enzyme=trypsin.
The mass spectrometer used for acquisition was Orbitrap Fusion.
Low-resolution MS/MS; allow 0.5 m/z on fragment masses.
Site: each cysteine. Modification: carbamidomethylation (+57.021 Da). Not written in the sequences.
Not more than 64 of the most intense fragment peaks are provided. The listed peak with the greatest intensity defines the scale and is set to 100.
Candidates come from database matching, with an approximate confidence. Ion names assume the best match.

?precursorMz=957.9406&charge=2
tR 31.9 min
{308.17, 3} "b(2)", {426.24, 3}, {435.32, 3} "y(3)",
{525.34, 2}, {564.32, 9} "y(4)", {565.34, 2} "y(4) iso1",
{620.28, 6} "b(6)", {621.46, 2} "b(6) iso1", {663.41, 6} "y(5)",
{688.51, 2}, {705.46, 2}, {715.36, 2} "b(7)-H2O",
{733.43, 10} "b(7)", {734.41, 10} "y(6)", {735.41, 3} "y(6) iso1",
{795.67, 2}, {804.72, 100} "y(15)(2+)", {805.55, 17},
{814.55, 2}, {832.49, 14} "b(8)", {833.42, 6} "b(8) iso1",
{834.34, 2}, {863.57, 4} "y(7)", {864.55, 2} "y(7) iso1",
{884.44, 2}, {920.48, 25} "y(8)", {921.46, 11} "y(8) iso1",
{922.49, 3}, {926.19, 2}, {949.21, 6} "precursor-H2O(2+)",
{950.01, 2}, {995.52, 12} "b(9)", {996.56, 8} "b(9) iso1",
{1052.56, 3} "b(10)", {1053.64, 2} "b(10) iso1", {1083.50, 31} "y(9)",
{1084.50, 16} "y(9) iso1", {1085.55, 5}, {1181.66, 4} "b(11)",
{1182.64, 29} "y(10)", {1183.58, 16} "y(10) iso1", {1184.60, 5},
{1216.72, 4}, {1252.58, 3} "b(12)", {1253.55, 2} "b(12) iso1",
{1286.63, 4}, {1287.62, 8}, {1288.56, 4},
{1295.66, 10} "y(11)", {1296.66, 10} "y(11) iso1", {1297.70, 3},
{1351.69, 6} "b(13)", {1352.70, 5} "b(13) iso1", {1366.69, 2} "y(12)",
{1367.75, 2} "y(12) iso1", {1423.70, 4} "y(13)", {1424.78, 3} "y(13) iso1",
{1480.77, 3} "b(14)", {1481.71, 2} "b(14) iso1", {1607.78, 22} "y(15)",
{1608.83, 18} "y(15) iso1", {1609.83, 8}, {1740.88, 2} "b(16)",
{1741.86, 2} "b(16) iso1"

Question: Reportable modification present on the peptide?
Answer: No modifications to list.

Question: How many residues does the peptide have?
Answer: It contains 17 residues.

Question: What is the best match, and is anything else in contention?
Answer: FCPSGAIVYGEAVEMER
How sure: 99%

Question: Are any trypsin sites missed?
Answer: Zero missed sites.